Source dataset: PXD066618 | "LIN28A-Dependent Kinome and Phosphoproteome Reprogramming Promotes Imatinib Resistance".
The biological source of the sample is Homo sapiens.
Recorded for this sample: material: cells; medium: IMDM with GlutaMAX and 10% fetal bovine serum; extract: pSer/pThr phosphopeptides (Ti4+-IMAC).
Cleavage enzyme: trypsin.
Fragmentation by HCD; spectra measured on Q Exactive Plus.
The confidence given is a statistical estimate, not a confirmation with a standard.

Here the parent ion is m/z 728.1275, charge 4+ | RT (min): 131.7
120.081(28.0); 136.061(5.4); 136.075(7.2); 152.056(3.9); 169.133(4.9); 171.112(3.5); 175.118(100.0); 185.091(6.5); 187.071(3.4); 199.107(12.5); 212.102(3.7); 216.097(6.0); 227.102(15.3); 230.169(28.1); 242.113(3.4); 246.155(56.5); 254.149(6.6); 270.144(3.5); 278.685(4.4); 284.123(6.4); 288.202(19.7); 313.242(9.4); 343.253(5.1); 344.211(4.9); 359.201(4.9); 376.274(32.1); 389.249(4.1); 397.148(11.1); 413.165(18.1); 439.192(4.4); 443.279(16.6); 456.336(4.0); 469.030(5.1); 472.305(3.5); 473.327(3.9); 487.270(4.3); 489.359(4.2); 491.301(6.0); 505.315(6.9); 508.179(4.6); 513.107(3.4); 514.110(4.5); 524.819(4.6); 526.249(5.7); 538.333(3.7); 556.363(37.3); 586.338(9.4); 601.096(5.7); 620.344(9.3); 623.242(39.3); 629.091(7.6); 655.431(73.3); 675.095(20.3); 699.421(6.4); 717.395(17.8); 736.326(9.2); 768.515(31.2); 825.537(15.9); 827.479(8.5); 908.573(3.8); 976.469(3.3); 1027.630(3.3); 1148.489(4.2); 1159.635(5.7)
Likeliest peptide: (tmt)-NVLVIGTTGSQTTFLPEGELPEC(triox)AR
Est. probability: 90%
Runners-up: nothing close
Mods: a TMT 6/10/11-plex tag on the N-terminus and trioxidation on C23 | Formula: C122[13C]4H206N31[15N]O44S | Share of listed intensity explained: 66% | Backbone bonds with an ion: 13 of 24 | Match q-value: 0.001 | Source protein: Protein DDI1 homolog 2 (DDI2, Q5TDH0) | Protein's organism: Homo sapiens | Neutral mass: 2908.481 Da
Fragment assignments: 120.081 -> immonium F | 171.112 -> internal IG | 175.118 -> y1 | 187.071 -> internal EG | 199.107 -> internal PE-CO | 216.097 -> internal SQ | 227.102 -> internal PE | 230.169 -> whole tag | 246.155 -> y2 | 284.123 -> internal PEG | 344.211 -> b1 | 397.148 -> y3 | 413.165 -> internal PEGE | 443.279 -> b2 | 508.179 -> y4-H2O | 526.249 -> internal PEGEL | 556.363 -> b3 | 623.242 -> y5 | 655.431 -> b4 | 736.326 -> y6 | 768.515 -> b5 | 825.537 -> b6 | 908.573 -> b7-H2O | 1027.630 -> b8 | 1148.489 -> y10